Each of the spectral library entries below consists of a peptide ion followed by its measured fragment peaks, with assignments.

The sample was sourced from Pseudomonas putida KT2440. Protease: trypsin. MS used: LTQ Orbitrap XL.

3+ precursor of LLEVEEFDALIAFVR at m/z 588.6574
143.118|3  175.119|21[y1]  199.180|30[a2]  201.122|4  223.257|8  227.175|15[b2]  243.135|6[int LE]  257.159|3[y2-NH3]  263.101|3[int FD]  274.185|1[y2]
312.727|1  356.218|5[b3]  421.256|38[y3]  492.292|100[y4]  605.377|69[y5]  718.459|10[y6]  746.376|3  789.495|3[y7]  904.515|4[y8]  975.463|5[b8]
1051.595|3[y9]  1813.113|1
Estimated confidence: 0.99

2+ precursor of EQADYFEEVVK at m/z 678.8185
102.055|14[a1]  120.080|8[Imm-F]  129.066|37  129.102|14[y1-H2O]  130.086|4[y1-NH3]  136.076|15[Imm-Y]  147.076|9  147.112|28[y1]  209.102|40  212.102|12
240.097|100[b2-H2O]  246.180|14[y2]  258.106|14[b2]  311.134|24[b3-H2O]  426.160|29[b4-H2O]  474.293|7[y4]  590.284|8  603.334|20[y5]  750.402|41[y6]  822.358|8
913.457|26[y7]  951.406|13  1028.494|24[y8]  1029.481|4  1098.473|15  1099.517|48[y9]
Estimated confidence: 0.99